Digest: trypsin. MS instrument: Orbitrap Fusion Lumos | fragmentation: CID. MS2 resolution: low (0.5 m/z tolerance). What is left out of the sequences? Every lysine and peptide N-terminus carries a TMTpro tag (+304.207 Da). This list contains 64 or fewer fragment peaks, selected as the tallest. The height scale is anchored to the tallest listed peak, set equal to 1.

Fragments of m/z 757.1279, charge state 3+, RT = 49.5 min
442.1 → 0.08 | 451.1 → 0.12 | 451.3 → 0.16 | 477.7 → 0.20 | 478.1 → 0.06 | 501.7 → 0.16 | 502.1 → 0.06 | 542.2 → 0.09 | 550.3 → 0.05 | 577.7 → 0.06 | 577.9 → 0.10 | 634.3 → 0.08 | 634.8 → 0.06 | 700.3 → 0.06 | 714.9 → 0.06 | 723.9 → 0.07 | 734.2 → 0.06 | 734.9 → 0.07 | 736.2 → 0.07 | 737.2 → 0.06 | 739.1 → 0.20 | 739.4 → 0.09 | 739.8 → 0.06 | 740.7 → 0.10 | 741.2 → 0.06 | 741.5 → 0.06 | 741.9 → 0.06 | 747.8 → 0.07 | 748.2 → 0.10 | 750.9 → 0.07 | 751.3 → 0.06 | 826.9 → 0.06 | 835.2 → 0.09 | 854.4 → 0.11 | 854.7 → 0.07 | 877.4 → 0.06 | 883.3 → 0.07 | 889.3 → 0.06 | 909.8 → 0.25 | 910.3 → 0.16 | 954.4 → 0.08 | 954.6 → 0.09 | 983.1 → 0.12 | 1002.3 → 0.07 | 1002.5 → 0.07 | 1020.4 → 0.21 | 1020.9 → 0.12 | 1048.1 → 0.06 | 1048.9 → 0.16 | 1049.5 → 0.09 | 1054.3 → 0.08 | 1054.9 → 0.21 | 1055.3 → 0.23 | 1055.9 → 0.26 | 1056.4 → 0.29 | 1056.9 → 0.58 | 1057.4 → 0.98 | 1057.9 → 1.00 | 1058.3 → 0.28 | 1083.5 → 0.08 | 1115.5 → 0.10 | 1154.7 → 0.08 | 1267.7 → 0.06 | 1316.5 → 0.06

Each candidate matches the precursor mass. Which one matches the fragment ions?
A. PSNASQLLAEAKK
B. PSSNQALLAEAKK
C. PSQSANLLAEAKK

Answer: C
Compare the matched b and y ions: 15 for A, 15 for B and 17 for C.

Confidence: confident, 99%
Assigned peaks: 451.3 y1 | 442.1 y2^2 | 954.6 y3 | 477.7 y3^2 | 1083.5 y4 | 542.2 y4^2 | 1154.7 y5 | 577.9 y5^2 | 1267.7 y6 | 634.3 y6^2 | 748.2 y8^2 | 826.9 y10^2 | 889.3 b6 | 1002.3 b7 | 501.7 b7^2 | 1115.5 b8 | 909.8 b12^2 | 739.1 y8-H2O^2